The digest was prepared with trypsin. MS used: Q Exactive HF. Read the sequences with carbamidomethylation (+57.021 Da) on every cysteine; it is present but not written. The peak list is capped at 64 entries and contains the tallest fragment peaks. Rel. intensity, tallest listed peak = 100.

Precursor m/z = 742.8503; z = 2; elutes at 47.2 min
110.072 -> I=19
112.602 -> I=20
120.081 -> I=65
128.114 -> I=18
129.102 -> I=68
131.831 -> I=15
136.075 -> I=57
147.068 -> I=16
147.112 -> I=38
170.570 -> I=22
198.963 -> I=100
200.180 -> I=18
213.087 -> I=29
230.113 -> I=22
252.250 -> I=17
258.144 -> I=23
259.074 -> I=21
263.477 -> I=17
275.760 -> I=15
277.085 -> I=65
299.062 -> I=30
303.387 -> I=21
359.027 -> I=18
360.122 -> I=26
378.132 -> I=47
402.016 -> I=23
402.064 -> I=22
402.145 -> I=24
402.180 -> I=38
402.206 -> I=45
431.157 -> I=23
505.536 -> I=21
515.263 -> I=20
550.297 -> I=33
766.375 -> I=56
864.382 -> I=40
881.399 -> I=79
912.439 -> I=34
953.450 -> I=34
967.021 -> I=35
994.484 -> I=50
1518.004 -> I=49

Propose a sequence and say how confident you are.
M(ox)ETLIDSEFQQK
Reliability: near certain

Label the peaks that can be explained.
120.081 F immonium
129.102 y1-H2O
147.112 y1
213.087 b2-CH4SO
258.144 y2-NH3
259.074 b2-H2O
277.085 b2
360.122 b3-H2O
378.132 b3
550.297 y4
766.375 y6
881.399 y7
994.484 y8

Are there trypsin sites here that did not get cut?
No missed sites.

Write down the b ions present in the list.
b2 and b3.

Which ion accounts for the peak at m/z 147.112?
The ion y1 accounts for m/z 147.112: the last residue (K), charge 1+.

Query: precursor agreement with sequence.
The calculated value is m/z 742.8505, and the resulting error is -0.3 ppm.